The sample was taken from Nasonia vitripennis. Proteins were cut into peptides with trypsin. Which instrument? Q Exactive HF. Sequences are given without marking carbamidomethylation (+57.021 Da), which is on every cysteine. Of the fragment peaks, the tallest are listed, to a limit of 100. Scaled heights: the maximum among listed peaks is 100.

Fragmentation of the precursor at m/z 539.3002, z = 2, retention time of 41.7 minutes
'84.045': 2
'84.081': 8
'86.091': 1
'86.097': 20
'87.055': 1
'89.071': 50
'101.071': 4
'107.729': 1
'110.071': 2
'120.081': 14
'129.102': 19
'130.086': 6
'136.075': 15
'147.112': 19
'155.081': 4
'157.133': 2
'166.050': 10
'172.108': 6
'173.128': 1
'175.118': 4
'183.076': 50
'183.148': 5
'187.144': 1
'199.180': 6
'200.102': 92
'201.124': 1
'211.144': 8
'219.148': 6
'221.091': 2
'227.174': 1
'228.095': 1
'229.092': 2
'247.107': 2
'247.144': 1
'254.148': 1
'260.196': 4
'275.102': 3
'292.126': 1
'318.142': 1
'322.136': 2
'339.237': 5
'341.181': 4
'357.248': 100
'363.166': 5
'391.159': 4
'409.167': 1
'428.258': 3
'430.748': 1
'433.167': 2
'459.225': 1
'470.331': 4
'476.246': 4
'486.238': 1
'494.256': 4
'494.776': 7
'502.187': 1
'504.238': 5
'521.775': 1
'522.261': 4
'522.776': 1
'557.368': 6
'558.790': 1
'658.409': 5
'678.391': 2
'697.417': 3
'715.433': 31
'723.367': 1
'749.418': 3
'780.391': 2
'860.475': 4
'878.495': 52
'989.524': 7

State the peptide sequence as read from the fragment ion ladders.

The precursor, m/z 539.3002 with charge state 2+, has neutral mass 1076.586 Da.

The y series goes from the C-terminus, and its starting value is water plus a proton (19.018):
y1 147.112: +128.094 = K
y2 260.196: +113.084 = L/I
y3 357.248: +97.052 = P
y4 470.331: +113.083 = L/I
y5 557.368: +87.037 = S
y6 658.409: +101.041 = T
y7 715.433: +57.024 = G
y8 878.495: +163.062 = Y
Last y ion to MH+: 199.10 = a gap that could be A + Q

In the b series, reading runs from the N-terminus and begins at a proton (1.007):
b2 200.102: +199.095 = a gap that could be A + Q
b3 363.166: +163.064 = Y

These singly charged ions give only part of the sequence: <199.095>YGTSLPLK. L stands for leucine or isoleucine, which have the same mass.

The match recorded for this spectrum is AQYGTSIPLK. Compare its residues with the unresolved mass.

- AQ: calculated 199.096, observed 199.095
Peptide mass: 1076.587 Da (calculated).

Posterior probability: 99%
Fragment ions: 357.248 is y3, 200.102 is b2, 878.495 is y8, 183.076 is b2-NH3, 715.433 is y7, 86.097 is imm. L/I, 147.112 is y1, 129.102 is y1-H2O, 136.075 is imm. Y, 211.144 is internal IP, 84.081 is imm. K-NH3, 494.776 is y9-H2O^2+, 989.524 is y9-NH3, 130.086 is y1-NH3, 172.108 is a2, 557.368 is y5, 183.148 is internal IP-CO, 658.409 is y6, 339.237 is y3-H2O, 363.166 is b3, 260.196 is y2, 470.331 is y4, 101.071 is imm. Q, 697.417 is y7-H2O, 322.136 is internal YGT, 84.045 is imm. Q-NH3, 221.091 is internal YG, 430.748 is y8-H2O^2+, 201.124 is internal SI, 292.126 is internal QY, 173.128 is internal SI-CO